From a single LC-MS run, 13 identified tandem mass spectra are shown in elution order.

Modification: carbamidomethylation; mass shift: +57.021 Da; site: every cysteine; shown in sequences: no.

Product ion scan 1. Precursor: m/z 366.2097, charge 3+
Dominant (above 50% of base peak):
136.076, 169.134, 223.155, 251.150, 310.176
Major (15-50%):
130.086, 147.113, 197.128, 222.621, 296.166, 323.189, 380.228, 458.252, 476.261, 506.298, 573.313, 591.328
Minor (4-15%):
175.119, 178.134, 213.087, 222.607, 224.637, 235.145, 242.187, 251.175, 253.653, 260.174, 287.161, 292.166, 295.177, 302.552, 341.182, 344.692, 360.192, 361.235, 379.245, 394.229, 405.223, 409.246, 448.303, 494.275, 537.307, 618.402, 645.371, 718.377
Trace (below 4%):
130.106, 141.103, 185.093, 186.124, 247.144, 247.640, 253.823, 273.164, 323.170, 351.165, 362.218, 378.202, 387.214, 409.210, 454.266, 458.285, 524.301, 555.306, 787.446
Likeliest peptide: HLKPDPVYK
Confidence: 0.99
Precursor mass error: -0.4 ppm
Assignments:
ion	m/z
b2	251.150
y2	310.176
imm. Y	136.076
a2	223.155
internal-PV-28	169.134
internal-PV	197.128
y1-17	130.086
y1	147.113
y4	506.298
b5^2	296.166
b5	591.328
b5-18	573.313
internal-PD	213.087
y2-18	292.166
b6^2	344.692
b5-18^2	287.161
b3	379.245
b3-18	361.235
internal-KPD	341.182
y3	409.246
internal-PVY	360.192
internal-LK	242.187
y6	718.377
y4^2	253.653
b7^2	394.229
b7	787.446
internal-PD-28	185.093
internal-LKPD	454.266
b4-18	458.285
b3-17	362.218
internal-PDPV	409.210

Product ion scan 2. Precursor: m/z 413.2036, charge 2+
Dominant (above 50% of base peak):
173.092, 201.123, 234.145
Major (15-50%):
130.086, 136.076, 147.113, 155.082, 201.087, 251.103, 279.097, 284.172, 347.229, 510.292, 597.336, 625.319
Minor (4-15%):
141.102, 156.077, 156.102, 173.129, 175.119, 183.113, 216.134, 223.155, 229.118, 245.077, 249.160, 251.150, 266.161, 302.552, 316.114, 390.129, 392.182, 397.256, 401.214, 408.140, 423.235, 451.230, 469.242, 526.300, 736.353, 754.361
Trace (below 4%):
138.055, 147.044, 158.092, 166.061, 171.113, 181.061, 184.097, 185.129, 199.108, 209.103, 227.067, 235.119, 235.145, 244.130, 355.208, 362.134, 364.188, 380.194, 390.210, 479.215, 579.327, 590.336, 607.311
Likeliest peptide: AEDYLSK
Confidence: 0.99
Precursor mass error: +1.3 ppm
Assignments:
ion	m/z
internal-LS	201.123
a2	173.092
y2	234.145
imm. Y	136.076
internal-DY-28	251.103
y5	625.319
internal-DY	279.097
b2	201.087
y3	347.229
y1-17	130.086
y1	147.113
y4	510.292
y2-18	216.134
y6	754.361
internal-LS-18	183.113
internal-DYL	392.182
internal-EDY	408.140
internal-ED	245.077
y6-18	736.353
internal-EDY-18	390.129
b3	316.114
internal-LS-28	173.129
internal-ED-18	227.067
internal-YLS	364.188
internal-DYLS	479.215
y5-18	607.311

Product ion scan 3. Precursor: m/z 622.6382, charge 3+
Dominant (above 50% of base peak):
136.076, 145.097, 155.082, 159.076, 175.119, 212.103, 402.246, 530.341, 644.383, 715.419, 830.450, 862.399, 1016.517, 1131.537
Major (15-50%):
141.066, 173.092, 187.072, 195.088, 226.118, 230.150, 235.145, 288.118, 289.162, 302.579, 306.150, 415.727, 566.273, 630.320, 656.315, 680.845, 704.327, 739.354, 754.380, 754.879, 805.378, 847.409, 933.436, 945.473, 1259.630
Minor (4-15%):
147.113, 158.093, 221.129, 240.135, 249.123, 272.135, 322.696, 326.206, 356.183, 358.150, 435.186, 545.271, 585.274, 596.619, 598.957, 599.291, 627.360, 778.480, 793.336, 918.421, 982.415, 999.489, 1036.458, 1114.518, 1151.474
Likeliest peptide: ATGEFTKDADDANKLNR
Confidence: 0.99
Precursor mass error: +0.7 ppm
Assignments:
ion	m/z
y10	1131.537
y3	402.246
y6	715.419
y4	530.341
a2	145.097
y1	175.119
y5	644.383
b3-18	212.103
y7	830.450
y9	1016.517
internal-TG	159.076
b2-18	155.082
y8	945.473
y11^2	630.320
y2	289.162
internal-GE	187.072
y10^2	566.273
internal-TK	230.150
y15^2	847.409
y12^2	680.845
y13^2 13C	754.879
b2	173.092
y13^2	754.380
y11	1259.630
internal-TGE	288.118
internal-TG-18	141.066
y7^2	415.727
y10-17	1114.518
y16^3 13C	599.291
internal-TGEF	435.186
internal-FT-28	221.129
internal-FT	249.123
y9-17	999.489
y5-17	627.360
y1-17	158.093
y2-17	272.135
y16^3	598.957
y5^2	322.696
b10	1036.458

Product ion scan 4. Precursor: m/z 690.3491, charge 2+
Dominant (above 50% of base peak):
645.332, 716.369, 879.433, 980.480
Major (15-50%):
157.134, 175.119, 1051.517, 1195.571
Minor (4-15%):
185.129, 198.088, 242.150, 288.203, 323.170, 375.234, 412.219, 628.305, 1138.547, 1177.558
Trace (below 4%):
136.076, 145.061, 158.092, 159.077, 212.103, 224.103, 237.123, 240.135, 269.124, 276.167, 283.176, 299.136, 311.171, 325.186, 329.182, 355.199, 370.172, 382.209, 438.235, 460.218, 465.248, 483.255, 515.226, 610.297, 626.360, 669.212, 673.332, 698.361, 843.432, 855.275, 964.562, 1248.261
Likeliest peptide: ALGSATYAPANSTR
Confidence: 0.99
Precursor mass error: -0.3 ppm
Assignments:
ion	m/z
y6	645.332
y7	716.369
y8	879.433
y9	980.480
y12	1195.571
a2	157.134
y10	1051.517
y1	175.119
b2	185.129
y12-18	1177.558
y6-17	628.305
b3	242.150
y11	1138.547
b6-18	483.255
b4	329.182
y4-17	460.218
internal-APA	240.135
internal-PANS	370.172
y7-18	698.361
imm. Y	136.076
b5-18	382.209
y2	276.167
internal-GS	145.061
b4-18	311.171
y1-17	158.092
internal-SA	159.077

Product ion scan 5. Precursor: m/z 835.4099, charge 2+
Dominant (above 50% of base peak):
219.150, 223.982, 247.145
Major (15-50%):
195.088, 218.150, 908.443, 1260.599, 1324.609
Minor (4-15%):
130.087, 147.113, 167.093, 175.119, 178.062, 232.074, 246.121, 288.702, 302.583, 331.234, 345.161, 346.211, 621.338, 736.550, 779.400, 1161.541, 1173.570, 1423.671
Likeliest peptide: FVVSSNQEEM(+15.99)TALAK
Confidence: 0.99
Precursor mass error: +1.4 ppm
Assignments:
ion	m/z
a2	219.150
b2	247.145
y8	908.443
y12	1324.609
y2	218.150
y11-64	1173.570
y7	779.400
y1	147.113
y13	1423.671
y3	331.234
y1-17	130.087
b3	346.211

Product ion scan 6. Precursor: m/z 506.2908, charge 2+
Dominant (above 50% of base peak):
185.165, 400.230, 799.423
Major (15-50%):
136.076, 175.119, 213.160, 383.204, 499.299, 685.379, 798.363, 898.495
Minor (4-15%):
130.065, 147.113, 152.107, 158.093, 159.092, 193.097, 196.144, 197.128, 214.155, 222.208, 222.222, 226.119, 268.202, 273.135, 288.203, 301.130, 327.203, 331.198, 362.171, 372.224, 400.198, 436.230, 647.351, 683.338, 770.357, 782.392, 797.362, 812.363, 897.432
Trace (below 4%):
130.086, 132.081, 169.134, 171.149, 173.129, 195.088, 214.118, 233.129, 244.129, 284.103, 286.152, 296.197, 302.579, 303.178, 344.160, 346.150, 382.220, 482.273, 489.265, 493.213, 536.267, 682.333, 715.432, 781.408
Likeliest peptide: IVNWVPQR
Confidence: 0.99
Precursor mass error: +0.9 ppm
Assignments:
ion	m/z
y6	799.423
y3	400.230
a2	185.165
y5	685.379
y4	499.299
y1	175.119
y3-17	383.204
b2	213.160
y7	898.495
y6-17	782.392
imm. W	159.092
internal-NW-28	273.135
internal-PQ	226.119
internal-NW	301.130
b3	327.203
internal-VNW	400.198
internal-VP	197.128
y1-17	158.093
y3-18	382.220
y2-17	286.152
y4-17	482.273
internal-VN	214.118
internal-VP-28	169.134
y2	303.178

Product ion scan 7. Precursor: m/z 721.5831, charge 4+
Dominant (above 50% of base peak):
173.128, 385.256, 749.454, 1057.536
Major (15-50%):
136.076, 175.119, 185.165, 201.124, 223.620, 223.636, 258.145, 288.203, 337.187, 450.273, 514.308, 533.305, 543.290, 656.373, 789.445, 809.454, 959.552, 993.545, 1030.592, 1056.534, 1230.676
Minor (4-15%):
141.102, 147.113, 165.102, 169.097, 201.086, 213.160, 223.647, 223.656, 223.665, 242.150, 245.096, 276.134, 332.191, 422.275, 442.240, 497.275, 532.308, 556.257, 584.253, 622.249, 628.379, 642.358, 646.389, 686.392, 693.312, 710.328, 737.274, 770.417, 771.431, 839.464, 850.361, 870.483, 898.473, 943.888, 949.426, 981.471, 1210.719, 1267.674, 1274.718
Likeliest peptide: RIGDTINQVGMGYDHNYVLDCGEEK
Confidence: 0.90
Precursor mass error: +2.4 ppm
Assignments:
ion	m/z
imm. Y	136.076
b5	543.290
y2-18	258.145
b6	656.373
y5	622.249
y16^2	943.888
y7	850.361
a8	870.483
b8	898.473
a6	628.379
y8	949.426
b7	770.417
y1	147.113
b4	442.240
y6	737.274

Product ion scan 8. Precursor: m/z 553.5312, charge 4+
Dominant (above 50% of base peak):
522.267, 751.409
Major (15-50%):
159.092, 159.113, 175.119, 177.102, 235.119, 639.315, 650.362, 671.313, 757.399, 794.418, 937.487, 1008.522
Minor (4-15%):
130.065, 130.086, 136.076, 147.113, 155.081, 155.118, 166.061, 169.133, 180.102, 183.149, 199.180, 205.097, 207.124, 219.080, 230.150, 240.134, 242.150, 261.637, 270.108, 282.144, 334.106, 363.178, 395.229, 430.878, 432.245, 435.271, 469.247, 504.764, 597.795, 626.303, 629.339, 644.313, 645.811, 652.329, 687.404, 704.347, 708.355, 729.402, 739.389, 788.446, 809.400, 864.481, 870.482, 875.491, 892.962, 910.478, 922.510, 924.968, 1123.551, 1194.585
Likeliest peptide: GAPHPPSLLM(+15.99)ADAWTKPYSR
Confidence: 0.99
Precursor mass error: +0.6 ppm
Assignments:
ion	m/z
y4	522.267
y6	751.409
b8	757.399
internal-PH	235.119
imm. W	159.092
y5	650.362
y7	937.487
y8	1008.522
y11-64^2	639.315
y1	175.119
y11^2	671.313
b7	644.313
internal-PH-28	207.124
b4	363.178
y8^2	504.764
y9	1123.551
y16-64^2	892.962
y10^2	597.795
internal-PPSL	395.229
internal-M(+15.99)AD	334.106
b9	870.482
y10	1194.585
internal-PPS	282.144
a8	729.402
y16^2	924.968
internal-M(+15.99)A	219.080
b7-18	626.303
internal-TK	230.150
b8-18	739.389
imm. Y	136.076
y4^2	261.637
internal-PHPPSL	629.339
y7^2	469.247

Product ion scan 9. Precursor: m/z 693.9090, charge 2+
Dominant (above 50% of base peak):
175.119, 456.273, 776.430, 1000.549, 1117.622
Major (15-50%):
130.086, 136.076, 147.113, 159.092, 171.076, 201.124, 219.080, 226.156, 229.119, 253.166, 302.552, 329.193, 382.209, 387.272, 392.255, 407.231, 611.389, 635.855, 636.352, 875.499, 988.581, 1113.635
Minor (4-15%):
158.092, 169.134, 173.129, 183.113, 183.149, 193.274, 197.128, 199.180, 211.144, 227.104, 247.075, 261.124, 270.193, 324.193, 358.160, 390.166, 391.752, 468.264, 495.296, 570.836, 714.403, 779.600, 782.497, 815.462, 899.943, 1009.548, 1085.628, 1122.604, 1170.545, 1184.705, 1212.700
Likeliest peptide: LRELVPYELVR
Confidence: 0.99
Precursor mass error: +0.3 ppm
Assignments:
ion	m/z
y6	776.430
y1	175.119
b8	1000.549
y9	1117.622
b2-17	253.166
b9	1113.635
imm. Y	136.076
b5	611.389
b3-17	382.209
y8	988.581
y7	875.499
y3	387.272
a10	1184.705
b10	1212.700
b2	270.193
internal-PY	261.124
b4-17	495.296
internal-VP	197.128
internal-PYE	390.166
internal-VP-28	169.134
y1-17	158.092

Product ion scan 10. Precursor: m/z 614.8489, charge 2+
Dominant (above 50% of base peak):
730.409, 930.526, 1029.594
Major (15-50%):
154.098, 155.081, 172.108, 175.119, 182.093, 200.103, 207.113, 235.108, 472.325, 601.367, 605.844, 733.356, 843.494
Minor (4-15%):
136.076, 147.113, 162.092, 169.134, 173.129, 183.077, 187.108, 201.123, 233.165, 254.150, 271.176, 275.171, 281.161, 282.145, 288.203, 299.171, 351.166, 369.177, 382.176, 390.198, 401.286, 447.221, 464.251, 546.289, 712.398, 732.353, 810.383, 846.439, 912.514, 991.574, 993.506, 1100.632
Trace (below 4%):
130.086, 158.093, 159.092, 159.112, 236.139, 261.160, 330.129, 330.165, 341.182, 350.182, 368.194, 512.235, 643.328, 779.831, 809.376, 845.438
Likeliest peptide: QAVSLEEALIR
Confidence: 0.99
Precursor mass error: +0.8 ppm
Assignments:
ion	m/z
y8	930.526
y9	1029.594
y6	730.409
b2-18	182.093
y5	601.367
y7	843.494
y1	175.119
y4	472.325
precursor-18^2	605.844
b2	200.103
a2	172.108
internal-SL-28	173.129
b3-17	282.145
y10	1100.632
b3	299.171
b4-17	369.177
b3-18	281.161
y6-18	712.398
y8-18	912.514
b2-17	183.077
y2	288.203
y3	401.286
a3	271.176
internal-VS	187.108
internal-SL	201.123
b4-18	368.194
internal-EEA	330.129
y1-17	158.093
internal-VS-28	159.112
internal-SLE	330.165

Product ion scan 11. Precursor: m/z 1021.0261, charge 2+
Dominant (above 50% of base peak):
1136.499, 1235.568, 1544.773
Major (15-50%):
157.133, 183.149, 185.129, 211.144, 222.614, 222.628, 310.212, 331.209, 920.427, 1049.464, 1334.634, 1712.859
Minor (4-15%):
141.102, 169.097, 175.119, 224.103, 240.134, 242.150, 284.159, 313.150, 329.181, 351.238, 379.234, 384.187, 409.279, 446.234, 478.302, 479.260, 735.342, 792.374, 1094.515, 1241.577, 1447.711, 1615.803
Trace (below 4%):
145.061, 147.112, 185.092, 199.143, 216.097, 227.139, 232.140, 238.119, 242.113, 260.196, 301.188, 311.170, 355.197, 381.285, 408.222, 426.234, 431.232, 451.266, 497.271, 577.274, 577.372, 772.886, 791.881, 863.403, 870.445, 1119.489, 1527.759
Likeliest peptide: ALGSPAPIVVSEGANTMDVGR
Confidence: 0.99
Precursor mass error: +3.3 ppm
Assignments:
ion	m/z
y15	1544.773
y11	1136.499
y12	1235.568
y13	1334.634
y3	331.209
y9	920.427
internal-PI	211.144
y17	1712.859
internal-PI-28	183.149
internal-PIV	310.212
a2	157.133
b2	185.129
y10	1049.464
internal-PAPI	379.234
b6-18	479.260
b4	329.181
y16	1615.803
internal-PA	169.097
b3	242.150
internal-GSPA	313.150
y14	1447.711
y4	446.234
y1	175.119
internal-PAPIV	478.302
internal-PIVV	409.279
internal-GSP-18	224.103
internal-PA-28	141.102
y5	577.274
y15^2	772.886
b5	426.234
b6	497.271
b4-18	311.170
internal-LGSP	355.197
internal-GS	145.061
b5-18	408.222
y2	232.140
y15-17	1527.759
a4	301.188
internal-SP	185.092
internal-GSP	242.113
internal-NT	216.097
internal-VV	199.143
internal-PAPIVV	577.372
y8	863.403

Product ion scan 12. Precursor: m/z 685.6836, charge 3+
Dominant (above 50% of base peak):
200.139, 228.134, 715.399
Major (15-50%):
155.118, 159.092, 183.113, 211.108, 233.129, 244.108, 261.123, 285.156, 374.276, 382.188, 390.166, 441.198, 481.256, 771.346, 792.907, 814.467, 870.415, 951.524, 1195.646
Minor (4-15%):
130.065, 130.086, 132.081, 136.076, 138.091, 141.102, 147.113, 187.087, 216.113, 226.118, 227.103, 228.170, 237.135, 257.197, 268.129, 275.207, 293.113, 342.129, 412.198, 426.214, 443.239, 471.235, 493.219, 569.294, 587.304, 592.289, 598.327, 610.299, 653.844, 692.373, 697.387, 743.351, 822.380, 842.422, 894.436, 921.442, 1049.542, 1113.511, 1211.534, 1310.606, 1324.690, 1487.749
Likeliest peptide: NLGWPYEPFHVPEDVKK
Confidence: 0.99
Precursor mass error: +1.4 ppm
Assignments:
ion	m/z
b2	228.134
a2	200.139
y6	715.399
y10	1195.646
b3	285.156
internal-PY-28	233.129
imm. W	159.092
internal-PY	261.123
internal-PYE	390.166
y13^2	792.907
b2-17	211.108
internal-PYEPFH	771.346
internal-VPED	441.198
internal-PFHV	481.256
y7	814.467
y8	951.524
internal-GW	244.108
y3	374.276
internal-PFH	382.188
y2	275.207
internal-PED	342.129
internal-PEDVK	569.294
y10^2	598.327
y1	147.113
internal-GW-28	216.113
y1-17	130.086
y11-18^2	653.844
b3-17	268.129
imm. Y	136.076
internal-VK	228.170
a4	443.239
y11	1324.690
internal-YE	293.113
y12	1487.749
internal-HV	237.135
b4	471.235
y6-18	697.387
internal-EP	227.103
y2-18	257.197

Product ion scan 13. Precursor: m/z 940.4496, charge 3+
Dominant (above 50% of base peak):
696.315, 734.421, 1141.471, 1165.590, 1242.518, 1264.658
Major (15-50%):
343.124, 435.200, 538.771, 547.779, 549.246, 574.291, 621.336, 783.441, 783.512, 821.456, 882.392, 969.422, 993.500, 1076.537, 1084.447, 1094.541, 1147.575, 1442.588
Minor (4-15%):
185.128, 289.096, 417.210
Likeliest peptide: HIQELLSGDTAVIAETGDSWFNCQK
Confidence: 0.99
Precursor mass error: +1.3 ppm
Assignments:
ion	m/z
b12	1264.658
b6	734.421
b11	1165.590
y5	696.315
y9	1141.471
y10	1242.518
y4	549.246
b5	621.336
y3	435.200
b11-18^2	574.291
b10	1094.541
y12	1442.588
b10^2	547.779
y6	882.392
y7	969.422
b7	821.456
b9	993.500
b10-18^2	538.771
b10-18	1076.537
b11-18	1147.575
y8	1084.447
internal-CQ	289.096
internal-IA	185.128

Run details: The sample is from Cajanus cajan. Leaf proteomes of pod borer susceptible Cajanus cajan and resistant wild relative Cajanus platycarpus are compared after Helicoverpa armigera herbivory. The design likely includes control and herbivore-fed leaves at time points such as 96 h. Sample conditions: material: leaf. Proteins were proteolysed with trypsin. MS used: Q Exactive HF.